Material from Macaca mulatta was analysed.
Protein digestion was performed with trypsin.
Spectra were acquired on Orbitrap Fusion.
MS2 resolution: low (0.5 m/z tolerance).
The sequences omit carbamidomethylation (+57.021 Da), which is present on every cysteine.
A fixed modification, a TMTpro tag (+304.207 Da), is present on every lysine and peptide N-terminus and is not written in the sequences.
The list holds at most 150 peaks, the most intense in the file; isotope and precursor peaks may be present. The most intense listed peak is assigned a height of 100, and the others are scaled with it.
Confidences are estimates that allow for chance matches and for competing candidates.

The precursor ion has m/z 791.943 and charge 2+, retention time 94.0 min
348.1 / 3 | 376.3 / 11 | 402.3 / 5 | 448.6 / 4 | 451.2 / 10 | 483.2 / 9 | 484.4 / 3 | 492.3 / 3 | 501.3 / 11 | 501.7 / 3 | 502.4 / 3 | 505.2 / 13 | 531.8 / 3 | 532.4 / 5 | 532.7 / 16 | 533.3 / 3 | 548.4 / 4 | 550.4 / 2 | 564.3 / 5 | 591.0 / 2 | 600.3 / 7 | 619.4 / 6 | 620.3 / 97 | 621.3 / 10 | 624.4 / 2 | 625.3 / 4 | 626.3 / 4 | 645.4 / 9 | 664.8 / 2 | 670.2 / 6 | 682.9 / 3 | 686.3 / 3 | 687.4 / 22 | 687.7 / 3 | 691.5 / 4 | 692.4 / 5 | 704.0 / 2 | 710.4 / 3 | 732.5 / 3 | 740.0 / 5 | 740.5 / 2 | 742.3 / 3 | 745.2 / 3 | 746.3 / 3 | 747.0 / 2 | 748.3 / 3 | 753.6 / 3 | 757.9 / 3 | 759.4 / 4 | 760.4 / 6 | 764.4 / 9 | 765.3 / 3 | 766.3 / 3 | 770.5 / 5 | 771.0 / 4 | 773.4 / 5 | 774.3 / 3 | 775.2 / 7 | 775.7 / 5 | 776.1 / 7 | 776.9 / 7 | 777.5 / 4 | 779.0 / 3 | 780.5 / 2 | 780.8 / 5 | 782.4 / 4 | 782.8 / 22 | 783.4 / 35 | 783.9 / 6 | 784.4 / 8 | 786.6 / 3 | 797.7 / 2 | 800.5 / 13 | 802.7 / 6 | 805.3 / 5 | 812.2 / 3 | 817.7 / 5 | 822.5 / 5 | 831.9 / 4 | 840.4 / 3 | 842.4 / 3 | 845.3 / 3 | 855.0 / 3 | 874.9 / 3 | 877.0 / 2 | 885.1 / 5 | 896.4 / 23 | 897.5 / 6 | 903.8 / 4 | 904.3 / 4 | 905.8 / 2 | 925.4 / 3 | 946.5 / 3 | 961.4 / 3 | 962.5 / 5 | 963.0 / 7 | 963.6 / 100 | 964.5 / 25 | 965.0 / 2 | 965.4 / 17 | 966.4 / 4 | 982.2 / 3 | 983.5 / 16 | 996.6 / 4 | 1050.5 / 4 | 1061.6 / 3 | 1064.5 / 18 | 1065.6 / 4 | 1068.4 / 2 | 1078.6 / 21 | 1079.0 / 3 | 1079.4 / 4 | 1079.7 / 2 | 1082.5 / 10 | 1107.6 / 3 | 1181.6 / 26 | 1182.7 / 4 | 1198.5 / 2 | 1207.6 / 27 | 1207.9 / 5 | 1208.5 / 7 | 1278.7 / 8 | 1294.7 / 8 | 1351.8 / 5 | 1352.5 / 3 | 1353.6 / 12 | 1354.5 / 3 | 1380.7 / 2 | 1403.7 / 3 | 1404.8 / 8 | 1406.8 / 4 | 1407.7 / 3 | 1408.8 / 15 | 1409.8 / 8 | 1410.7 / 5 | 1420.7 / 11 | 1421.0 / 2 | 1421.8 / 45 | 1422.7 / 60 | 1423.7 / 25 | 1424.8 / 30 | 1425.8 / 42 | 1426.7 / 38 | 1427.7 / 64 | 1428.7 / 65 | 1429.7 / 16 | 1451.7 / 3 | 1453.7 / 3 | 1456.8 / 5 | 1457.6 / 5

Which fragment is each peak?
b1 = 376.3, y3 = 402.3, y4 = 501.3, b2 = 505.2, y5 = 600.3, b3 = 620.3, b3 M+1 = 621.3, y6 = 687.4, precursor-H2O^2+ = 782.8, y7 = 800.5, b5 = 896.4, b5 M+1 = 897.5, y8-NH3 = 946.5, y8 = 963.6, y8 M+1 = 964.5, b6 = 983.5, y9-NH3 = 1061.6, b7-H2O = 1064.5, b7-H2O M+1 = 1065.6, y9 = 1078.6, b7 = 1082.5, b8 = 1181.6, b8 M+1 = 1182.7, y10 = 1207.6, b9 = 1294.7, b10 = 1408.8, b10 M+1 = 1409.8

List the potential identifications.
1. AEDYLSVVLNR (confidence 99%)

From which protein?
Albumin (ALB, Q28522), residues 465 to 475; the same sequence is also encoded elsewhere (other genes: 1).

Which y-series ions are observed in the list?
y3, y4, y5, y6, y7, y8, y9 and y10.